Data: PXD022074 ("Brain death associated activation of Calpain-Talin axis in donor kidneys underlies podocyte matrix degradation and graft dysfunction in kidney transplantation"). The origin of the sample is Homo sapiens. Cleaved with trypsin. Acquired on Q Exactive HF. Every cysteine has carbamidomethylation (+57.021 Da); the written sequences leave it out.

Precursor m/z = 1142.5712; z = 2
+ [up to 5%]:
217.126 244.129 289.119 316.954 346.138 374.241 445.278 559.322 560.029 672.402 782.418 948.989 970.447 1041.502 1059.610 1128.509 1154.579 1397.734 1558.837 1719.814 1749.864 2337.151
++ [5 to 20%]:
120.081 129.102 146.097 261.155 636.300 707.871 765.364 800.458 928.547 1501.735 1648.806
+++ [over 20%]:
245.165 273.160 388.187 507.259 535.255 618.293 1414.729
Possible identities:
1. (+26)-VFDFTFSPEEMKQLNALNK (0.90)
Theoretical neutral mass: 2283.1246 Da; Error: +1.4 ppm; Bonds covered: 13 of 18; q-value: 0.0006; Protein: Aldo-keto reductase family 1 member A1 (AKR1A1, P14550); Residues: 276-294; Neutral mass: 2283.128 Da; Residues whose order the peaks leave open: V1-F2, F6-S7, P8-E10, N18-K19
Matched peaks: b3 at 388.187, b5-18 at 618.293, a2 at 245.165, b2 at 273.160, b4 at 535.255, y12 at 1414.729, a4 at 507.259, y2 at 261.155, b5 at 636.300, y7 at 800.458, y14 at 1648.806, y1-18 at 129.102, immonium F at 120.081, b6-18 at 765.364, y12^2 at 707.871, y8 at 928.547, y9 at 1059.610, y4 at 445.278, y12-17 at 1397.734, y5 at 559.322, y3 at 374.241, y2-17 at 244.129, y15 at 1749.864, y6 at 672.402, y16^2 at 948.989